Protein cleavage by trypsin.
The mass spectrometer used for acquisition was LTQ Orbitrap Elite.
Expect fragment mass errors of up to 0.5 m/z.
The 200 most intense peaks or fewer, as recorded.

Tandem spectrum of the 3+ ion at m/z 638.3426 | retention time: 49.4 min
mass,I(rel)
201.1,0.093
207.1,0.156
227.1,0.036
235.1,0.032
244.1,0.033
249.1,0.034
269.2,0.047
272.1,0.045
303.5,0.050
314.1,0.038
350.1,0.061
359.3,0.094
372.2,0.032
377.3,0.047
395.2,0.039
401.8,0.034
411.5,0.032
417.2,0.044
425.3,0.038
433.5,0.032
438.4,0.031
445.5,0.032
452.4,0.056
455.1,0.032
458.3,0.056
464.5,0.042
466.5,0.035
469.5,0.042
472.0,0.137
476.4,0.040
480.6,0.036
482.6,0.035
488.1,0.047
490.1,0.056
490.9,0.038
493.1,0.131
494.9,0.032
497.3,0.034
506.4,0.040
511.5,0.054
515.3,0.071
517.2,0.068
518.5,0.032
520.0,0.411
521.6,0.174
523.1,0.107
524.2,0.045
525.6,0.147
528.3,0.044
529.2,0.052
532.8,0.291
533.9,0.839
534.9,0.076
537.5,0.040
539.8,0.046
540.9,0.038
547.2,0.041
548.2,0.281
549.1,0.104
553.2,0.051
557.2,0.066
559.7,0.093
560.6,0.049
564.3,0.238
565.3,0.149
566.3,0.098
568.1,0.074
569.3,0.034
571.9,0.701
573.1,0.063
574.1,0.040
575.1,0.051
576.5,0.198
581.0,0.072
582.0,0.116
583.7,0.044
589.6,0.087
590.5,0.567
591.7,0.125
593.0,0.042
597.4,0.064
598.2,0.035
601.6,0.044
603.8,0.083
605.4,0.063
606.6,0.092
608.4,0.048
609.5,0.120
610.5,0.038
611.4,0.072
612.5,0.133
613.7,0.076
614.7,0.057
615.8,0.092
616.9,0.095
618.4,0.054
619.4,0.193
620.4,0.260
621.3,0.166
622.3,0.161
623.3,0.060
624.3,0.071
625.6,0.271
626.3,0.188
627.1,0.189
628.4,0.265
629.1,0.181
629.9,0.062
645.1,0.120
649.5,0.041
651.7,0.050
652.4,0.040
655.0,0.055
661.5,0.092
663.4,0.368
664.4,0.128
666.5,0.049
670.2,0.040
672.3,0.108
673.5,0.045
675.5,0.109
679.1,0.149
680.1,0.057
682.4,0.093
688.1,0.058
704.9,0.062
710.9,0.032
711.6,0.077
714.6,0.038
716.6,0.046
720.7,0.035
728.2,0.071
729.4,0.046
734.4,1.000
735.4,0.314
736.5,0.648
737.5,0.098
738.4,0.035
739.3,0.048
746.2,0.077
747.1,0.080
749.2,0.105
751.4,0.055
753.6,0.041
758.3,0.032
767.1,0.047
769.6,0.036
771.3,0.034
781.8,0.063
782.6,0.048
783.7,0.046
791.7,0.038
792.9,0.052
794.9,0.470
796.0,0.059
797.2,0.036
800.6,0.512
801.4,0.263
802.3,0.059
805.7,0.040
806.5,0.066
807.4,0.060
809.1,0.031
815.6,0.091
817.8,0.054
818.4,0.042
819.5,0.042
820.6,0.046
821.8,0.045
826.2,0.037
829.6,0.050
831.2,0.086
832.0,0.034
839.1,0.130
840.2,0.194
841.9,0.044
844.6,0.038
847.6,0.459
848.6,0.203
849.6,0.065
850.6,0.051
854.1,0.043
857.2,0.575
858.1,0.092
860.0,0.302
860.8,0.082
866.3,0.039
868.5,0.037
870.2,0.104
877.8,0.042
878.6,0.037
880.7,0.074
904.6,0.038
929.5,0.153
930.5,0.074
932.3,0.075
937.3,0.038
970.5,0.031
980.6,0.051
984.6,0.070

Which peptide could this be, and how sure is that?
#1 SLLKDDEQHLAVFLER [99%]

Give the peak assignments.
b2 201.1, y3 417.2, y8^2 493.1, b9^2 533.9, y4 564.3, y14^3 571.9, b10^2 590.5, y5 663.4, y5+i 664.4, b6 672.3, b6+i 673.5, b12^2 675.5, y11^2 679.1, y6 734.4, y6+i 735.4, y12^2 736.5, b13^2 749.2, y13^2 800.6, y7 847.6, y7+i 848.6, y14^2 857.2, b15^2 870.2, b8 929.5, b8+i 930.5

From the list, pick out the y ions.
y3, y4, y5, y6, y7, y8, y11, y12, y13 and y14.

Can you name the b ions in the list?
b2, b6, b8, b9, b10, b12, b13 and b15.